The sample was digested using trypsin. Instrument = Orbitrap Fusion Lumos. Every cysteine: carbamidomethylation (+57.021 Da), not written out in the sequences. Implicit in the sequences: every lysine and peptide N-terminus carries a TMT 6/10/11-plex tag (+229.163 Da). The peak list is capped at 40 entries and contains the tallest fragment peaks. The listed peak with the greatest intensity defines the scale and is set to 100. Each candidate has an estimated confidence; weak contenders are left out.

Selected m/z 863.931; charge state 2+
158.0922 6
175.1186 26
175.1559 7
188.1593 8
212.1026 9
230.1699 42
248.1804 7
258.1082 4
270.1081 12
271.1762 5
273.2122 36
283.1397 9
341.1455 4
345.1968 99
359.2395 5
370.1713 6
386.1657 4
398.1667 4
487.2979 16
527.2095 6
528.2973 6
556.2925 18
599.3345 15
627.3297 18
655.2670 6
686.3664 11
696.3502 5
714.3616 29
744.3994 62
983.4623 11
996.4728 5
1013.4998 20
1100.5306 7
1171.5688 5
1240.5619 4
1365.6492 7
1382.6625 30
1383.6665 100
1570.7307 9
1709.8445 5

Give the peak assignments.
345.1968 b1 | 744.3994 y7 | 230.1699 whole tag | 1382.6625 y14 | 714.3616 b5 | 175.1186 y1 | 1013.4998 y10 | 556.2925 b3 | 627.3297 b4 | 487.2979 y4 | 599.3345 a4 | 270.1081 int PGD | 983.4623 b8 | 686.3664 a5 | 283.1397 int PNA | 212.1026 int PN | 1100.5306 y11 | 1365.6492 y14-NH3 | 370.1713 int PNAS | 158.0922 y1-NH3 | 528.2973 a3 | 527.2095 int PGDAGE | 1171.5688 y12 | 996.4728 y10-NH3 | 696.3502 b5-H2O | 271.1762 y2-NH3 | 359.2395 y3 | 1240.5619 b11 | 386.1657 int AGEQ | 341.1455 int PGDA | 398.1667 int PGDAG | 258.1082 int EQ

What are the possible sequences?
DPNASPGDAGEQAIR, probability 99%

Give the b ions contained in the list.
b1, b3, b4, b5, b8 and b11.